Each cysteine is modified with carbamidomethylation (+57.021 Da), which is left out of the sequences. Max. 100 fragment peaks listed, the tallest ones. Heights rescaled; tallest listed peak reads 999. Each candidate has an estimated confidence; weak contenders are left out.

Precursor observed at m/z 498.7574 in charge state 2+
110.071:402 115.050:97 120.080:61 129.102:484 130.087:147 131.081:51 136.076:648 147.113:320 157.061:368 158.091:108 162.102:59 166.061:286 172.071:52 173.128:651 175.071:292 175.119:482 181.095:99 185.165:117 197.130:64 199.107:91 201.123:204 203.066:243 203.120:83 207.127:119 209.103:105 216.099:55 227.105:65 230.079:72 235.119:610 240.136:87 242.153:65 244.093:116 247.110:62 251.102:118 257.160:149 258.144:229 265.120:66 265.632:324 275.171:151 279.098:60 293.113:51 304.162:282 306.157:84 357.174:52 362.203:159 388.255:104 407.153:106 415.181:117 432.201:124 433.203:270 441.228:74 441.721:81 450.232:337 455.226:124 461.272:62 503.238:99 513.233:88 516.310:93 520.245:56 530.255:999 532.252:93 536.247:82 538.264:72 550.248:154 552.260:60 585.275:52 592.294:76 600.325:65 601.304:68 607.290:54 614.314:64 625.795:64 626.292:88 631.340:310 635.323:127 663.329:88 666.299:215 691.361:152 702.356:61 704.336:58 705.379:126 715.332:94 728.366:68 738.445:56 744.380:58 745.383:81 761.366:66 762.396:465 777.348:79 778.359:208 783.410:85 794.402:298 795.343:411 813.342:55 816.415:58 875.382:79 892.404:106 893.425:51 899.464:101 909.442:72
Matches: {"PHATEVSQK": "99%"}
Chemical formula: C42H69N13O15 | Calculated monoisotopic mass: 995.5036 Da | Matched intensity: 28% | Backbone bonds with an ion: 7 of 8 | From protein: Apolipoprotein A-IV (APOA4, Q32PJ2) | Protein positions: 115-123 | Taxon: Bos taurus | Measured neutral mass: 995.500 Da | Termini: one end was not made by the enzyme | Order not shown by the fragments: T4-E5
Identified fragments: 147.113 y1; 275.171 y2; 362.203 y3; 461.272 y4; 691.361 y6; 762.396 y7; 899.464 y8; 450.232 y8²⁺; 235.119 b2; 306.157 b3; 536.247 b5; 635.323 b6; 129.102 y1-H2O; 130.087 y1-NH3; 257.160 y2-H2O; 258.144 y2-NH3; 744.380 y7-H2O; 441.228 y8-H2O²⁺; 441.721 y8-NH3²⁺; 704.336 b7-H2O; 207.127 a2; 110.071 imm H

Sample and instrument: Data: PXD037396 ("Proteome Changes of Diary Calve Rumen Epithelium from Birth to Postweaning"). Organism of origin: Bos taurus. The sample: strain: Holstein; material: rumen epithelium. Proteolysis: trypsin. Acquisition details: instrument Q Exactive HF, fragmentation HCD.